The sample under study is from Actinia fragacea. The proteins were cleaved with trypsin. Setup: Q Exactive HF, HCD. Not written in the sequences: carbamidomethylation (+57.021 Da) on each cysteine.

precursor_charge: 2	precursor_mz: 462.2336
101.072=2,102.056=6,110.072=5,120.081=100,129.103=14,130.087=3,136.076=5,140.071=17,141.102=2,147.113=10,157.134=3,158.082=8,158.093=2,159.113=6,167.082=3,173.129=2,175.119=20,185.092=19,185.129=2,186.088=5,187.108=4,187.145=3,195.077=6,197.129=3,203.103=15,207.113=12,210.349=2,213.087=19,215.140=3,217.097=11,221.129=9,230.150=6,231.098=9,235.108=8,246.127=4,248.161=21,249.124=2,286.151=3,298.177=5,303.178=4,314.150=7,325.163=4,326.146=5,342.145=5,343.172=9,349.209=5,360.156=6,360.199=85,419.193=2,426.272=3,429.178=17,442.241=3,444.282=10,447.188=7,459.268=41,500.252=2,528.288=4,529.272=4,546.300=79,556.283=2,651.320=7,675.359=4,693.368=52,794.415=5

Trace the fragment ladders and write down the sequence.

The precursor at m/z 462.2336 with charge 2+ has a neutral mass of 922.453 Da.

y series, read from the C-terminus, beginning at water plus a proton (19.018):
y1 175.119: +156.101 = R
y2 303.178: +128.059 = Q
y3 360.199: +57.021 = G
y4 459.268: +99.069 = V
y5 546.300: +87.032 = S
y6 693.368: +147.068 = F
y7 794.415: +101.047 = T
What remains between the final y ion and the whole peptide (MH+)? 129.04 = E

This spectrum was matched to ETFSVGQR, which has a computed mass of 922.451 Da.

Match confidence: 99%
Peak annotations: 175.119 (y1+ +R); 303.178 (y2+ +Q); 360.199 (y3+ +G); 459.268 (y4+ +V); 546.300 (y5+ +S); 693.368 (y6+ +F); 794.415 (y7+ +T); 231.098 (b2+ +ET); 158.093 (y1-NH3+); 286.151 (y2-NH3+); 343.172 (y3-NH3+); 442.241 (y4-NH3+); 528.288 (y5-H2O+); 529.272 (y5-NH3+); 675.359 (y6-H2O+); 213.087 (b2-H2O+); 360.156 (b3-H2O+); 447.188 (b4-H2O+); 102.056 (a1+); 203.103 (a2+); 159.113 (SV-CO internal); 186.088 (GQ internal); 187.108 (SV internal); 207.113 (FS-CO internal); 217.097 (FS-H2O internal); 221.129 (TF-CO internal); 235.108 (FS internal); 249.124 (TF internal); 101.072 (immonium Q); 120.081 (immonium F)